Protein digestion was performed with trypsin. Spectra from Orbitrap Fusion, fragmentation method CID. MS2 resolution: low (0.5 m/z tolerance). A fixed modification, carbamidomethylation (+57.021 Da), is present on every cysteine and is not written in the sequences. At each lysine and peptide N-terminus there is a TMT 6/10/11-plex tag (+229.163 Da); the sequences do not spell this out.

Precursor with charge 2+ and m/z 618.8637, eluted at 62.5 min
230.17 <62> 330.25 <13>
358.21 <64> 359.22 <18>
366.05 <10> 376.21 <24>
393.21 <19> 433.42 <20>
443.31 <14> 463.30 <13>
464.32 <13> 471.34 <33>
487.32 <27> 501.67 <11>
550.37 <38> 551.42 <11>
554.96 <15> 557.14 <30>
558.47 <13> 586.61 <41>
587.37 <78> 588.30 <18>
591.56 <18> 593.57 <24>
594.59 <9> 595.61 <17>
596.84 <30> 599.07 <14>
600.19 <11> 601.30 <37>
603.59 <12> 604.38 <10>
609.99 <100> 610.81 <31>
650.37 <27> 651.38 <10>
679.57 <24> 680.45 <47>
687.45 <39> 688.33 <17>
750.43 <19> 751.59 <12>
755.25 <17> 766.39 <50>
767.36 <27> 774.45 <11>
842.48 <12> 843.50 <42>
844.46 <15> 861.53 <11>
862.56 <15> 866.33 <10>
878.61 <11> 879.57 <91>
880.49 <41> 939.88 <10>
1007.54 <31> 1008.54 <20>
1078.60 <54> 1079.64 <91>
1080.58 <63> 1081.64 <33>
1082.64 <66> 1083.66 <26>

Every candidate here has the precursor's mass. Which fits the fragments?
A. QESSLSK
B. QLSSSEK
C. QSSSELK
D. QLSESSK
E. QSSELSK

Answer: D

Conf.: firm, 99%
Peak assignments: [(376.21, "y1"), (463.30, "y2"), (550.37, "y3"), (766.39, "y5"), (879.57, "y6"), (358.21, "b1"), (471.34, "b2"), (558.47, "b3"), (687.45, "b4"), (774.45, "b5"), (861.53, "b6"), (843.50, "b6-H2O"), (330.25, "a1"), (443.31, "a2"), (609.99, "parent-H2O 2+"), (359.22, "b1 M+1"), (551.42, "y3 M+1"), (688.33, "b4 M+1"), (767.36, "y5 M+1"), (880.49, "y6 M+1")]